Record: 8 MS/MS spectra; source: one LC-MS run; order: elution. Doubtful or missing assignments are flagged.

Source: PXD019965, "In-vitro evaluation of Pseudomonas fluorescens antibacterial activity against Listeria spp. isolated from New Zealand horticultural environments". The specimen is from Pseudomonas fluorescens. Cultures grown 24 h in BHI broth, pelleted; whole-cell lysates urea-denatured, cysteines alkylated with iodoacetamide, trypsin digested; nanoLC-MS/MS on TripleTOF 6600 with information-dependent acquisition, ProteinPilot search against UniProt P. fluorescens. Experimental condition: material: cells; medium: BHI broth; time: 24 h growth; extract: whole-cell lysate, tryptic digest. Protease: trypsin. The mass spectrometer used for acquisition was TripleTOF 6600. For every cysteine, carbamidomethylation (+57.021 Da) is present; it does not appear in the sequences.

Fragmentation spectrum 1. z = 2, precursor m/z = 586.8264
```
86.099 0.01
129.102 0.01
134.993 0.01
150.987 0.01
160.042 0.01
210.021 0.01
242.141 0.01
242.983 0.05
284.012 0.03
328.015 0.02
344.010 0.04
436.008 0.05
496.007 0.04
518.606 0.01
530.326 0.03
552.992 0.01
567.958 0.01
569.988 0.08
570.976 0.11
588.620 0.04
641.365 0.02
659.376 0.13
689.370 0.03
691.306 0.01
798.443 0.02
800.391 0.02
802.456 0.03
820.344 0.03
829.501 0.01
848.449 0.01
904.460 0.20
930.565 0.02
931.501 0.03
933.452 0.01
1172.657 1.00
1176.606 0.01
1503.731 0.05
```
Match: AAVELAKEWR
Probability: 0.90
Peak assignments: 802.456 y6, 689.370 y5, 931.501 y7, 86.099 immonium L/I

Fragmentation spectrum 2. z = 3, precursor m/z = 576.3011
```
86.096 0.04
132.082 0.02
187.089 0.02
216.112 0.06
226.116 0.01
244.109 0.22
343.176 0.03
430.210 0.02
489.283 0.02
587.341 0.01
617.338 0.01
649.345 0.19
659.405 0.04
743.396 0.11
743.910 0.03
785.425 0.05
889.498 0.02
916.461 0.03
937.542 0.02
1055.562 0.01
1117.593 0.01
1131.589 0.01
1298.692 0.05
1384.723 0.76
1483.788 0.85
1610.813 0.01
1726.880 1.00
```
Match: GWVSPQVDRDELVAR
Probability: 0.90
Peak assignments: 1726.880 p, 1483.788 y13, 1384.723 y12, 244.109 b2, 649.345 y11^2+, 216.112 a2, 86.096 immonium L/I, 343.176 b3, 430.210 b4, 1055.562 y9-NH3

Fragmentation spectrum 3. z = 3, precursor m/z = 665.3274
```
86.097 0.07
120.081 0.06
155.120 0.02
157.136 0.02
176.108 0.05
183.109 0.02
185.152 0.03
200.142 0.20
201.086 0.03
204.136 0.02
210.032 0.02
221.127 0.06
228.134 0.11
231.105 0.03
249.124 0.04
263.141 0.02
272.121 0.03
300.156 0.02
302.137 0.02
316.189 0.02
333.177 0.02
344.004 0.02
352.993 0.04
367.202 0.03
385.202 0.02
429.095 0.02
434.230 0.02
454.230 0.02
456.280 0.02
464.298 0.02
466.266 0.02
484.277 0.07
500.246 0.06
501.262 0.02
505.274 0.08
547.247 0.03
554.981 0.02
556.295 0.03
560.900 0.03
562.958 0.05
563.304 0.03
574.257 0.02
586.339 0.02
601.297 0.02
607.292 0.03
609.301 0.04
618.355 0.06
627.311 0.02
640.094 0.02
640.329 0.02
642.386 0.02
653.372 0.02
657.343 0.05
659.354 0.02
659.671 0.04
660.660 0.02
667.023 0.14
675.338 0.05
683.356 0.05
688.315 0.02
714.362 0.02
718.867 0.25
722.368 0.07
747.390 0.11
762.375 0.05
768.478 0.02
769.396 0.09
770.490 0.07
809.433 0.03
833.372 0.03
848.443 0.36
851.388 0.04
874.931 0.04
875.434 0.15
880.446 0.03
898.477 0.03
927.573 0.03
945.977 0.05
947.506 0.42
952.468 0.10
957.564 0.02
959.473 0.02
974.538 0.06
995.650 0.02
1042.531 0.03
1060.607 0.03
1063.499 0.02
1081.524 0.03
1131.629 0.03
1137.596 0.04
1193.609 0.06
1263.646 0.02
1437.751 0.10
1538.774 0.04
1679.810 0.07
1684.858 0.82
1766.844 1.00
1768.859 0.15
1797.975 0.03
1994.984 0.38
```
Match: NLSQDDKLQTELEFEGK
Probability: 0.99
Peak assignments: 1766.844 y15, 718.867 y12^2+, 200.142 a2, 228.134 b2, 952.468 y8, 722.368 y6, 1679.810 y14, 86.097 immonium L/I, 1193.609 y10, 120.081 immonium F, 874.931 y15-H2O^2+, 1042.531 b9, 1063.499 y9-NH3, 204.136 y2, 333.177 y3, 627.311 y16^3+

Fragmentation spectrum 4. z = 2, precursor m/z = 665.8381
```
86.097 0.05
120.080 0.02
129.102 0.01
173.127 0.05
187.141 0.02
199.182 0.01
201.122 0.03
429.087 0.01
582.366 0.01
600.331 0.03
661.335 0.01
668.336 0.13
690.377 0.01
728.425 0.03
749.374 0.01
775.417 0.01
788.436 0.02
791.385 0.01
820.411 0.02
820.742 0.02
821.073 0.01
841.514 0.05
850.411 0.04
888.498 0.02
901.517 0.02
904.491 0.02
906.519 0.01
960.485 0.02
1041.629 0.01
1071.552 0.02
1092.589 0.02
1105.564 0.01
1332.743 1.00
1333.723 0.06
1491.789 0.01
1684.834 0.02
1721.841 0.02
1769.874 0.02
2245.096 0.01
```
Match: DIAAAEAAWAVSR
Probability: 0.60
Peak assignments: 86.097 immonium L/I, 600.331 y5-H2O, 201.122 a2, 960.485 y9

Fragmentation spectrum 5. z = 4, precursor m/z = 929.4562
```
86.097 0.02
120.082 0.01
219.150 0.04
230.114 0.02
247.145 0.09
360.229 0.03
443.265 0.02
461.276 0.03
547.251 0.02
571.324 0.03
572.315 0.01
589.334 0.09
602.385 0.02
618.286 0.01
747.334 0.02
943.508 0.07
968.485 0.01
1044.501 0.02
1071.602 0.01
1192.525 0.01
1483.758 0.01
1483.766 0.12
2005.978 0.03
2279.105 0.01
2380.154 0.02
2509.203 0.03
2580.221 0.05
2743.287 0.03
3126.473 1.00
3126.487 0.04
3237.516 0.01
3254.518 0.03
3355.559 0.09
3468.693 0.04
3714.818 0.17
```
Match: VFITQPGTQYAETCIAYCKPGEEKPEDTALGLK
Probability: 0.90
Peak assignments: 3126.473 y28, 3714.818 p, 1483.766 y14, 3355.559 y30, 589.334 b5, 247.145 b2, 943.508 y9, 2580.221 y23, 219.150 a2, 3468.693 y31, 2005.978 y18, 3254.518 y29, 571.324 b5-H2O, 461.276 b4, 360.229 b3, 2743.287 y24, 2509.203 y22, 443.265 b4-H2O, 2380.154 y21, 602.385 y6, 230.114 internal TQ, 86.097 immonium L/I, 547.251 internal PGTQY, 3237.516 y29-NH3, 2279.105 y20, 120.082 immonium F, 1071.602 y10, 618.286 internal PGTQYA, 572.315 b5-NH3

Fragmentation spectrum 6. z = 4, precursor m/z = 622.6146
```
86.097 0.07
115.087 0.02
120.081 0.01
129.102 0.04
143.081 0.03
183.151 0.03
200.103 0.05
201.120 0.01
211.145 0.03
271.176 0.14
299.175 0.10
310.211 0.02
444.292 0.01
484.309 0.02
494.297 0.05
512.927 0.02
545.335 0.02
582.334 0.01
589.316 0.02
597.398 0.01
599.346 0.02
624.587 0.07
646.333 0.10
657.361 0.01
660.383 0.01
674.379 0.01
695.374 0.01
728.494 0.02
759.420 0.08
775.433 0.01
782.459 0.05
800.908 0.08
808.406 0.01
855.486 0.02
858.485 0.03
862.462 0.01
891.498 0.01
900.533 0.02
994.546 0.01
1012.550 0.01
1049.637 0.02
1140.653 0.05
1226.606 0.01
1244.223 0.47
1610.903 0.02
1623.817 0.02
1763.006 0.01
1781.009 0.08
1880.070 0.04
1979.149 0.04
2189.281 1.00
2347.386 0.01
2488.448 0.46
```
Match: AAGVPLVVAVNKIDKPGADLDRIR
Probability: 0.90
Peak assignments: 2189.281 y20, 1244.223 p^2+, 271.176 y2-NH3, 299.175 b4, 1781.009 y16, 86.097 immonium L/I, 782.459 y22^3+, 1140.653 y10, 200.103 b3, 1880.070 y17, 1979.149 y18, 211.145 internal PL, 858.485 y7, 183.151 internal PL-CO, 143.081 b2, 310.211 internal VPL, 855.486 y15^2+, 1610.903 y14, 115.087 a2, 660.383 y18^3+, 1012.550 y9, 994.546 y9-H2O, 1763.006 y16-H2O

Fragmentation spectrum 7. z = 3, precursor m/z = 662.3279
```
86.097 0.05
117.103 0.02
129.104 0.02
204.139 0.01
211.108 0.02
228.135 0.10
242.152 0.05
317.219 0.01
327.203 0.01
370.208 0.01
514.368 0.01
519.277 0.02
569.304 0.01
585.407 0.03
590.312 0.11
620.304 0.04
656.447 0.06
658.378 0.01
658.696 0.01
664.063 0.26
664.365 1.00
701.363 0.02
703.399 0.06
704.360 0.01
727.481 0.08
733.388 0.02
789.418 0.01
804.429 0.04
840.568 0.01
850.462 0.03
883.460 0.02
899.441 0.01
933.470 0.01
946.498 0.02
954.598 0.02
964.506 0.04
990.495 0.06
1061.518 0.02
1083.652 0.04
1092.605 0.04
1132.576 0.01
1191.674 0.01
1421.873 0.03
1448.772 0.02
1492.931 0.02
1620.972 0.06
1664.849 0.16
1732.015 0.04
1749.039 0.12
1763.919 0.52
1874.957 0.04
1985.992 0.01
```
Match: IYCTTTIAAGEAICEALK
Probability: 0.90
Peak assignments: 990.495 y9, 86.097 immonium L/I, 804.429 y7, 620.304 y5, 733.388 y6, 129.104 y1-H2O, 1061.518 y10, 933.470 y8, 1132.576 y11

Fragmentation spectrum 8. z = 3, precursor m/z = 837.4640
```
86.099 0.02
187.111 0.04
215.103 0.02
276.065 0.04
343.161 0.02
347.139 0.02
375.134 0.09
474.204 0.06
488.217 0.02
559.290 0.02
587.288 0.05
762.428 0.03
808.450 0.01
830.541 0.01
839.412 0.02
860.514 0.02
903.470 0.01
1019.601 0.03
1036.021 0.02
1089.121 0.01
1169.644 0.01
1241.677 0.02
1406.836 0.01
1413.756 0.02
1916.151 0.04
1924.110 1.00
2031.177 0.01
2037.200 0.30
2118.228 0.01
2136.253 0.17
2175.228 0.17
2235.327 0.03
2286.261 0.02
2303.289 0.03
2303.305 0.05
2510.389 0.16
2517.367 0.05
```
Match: CDVVLPLVAIATPIEYTRNPLR
Probability: 0.60
Peak assignments: 1924.110 y17, 2037.200 y18, 2136.253 y19, 2510.389 p, 375.134 b3, 474.204 b4, 587.288 b5, 276.065 b2, 2235.327 y20, 215.103 internal DV, 1241.677 y10-NH3, 86.099 immonium L/I, 1413.756 y12-NH3, 559.290 a5, 347.139 a3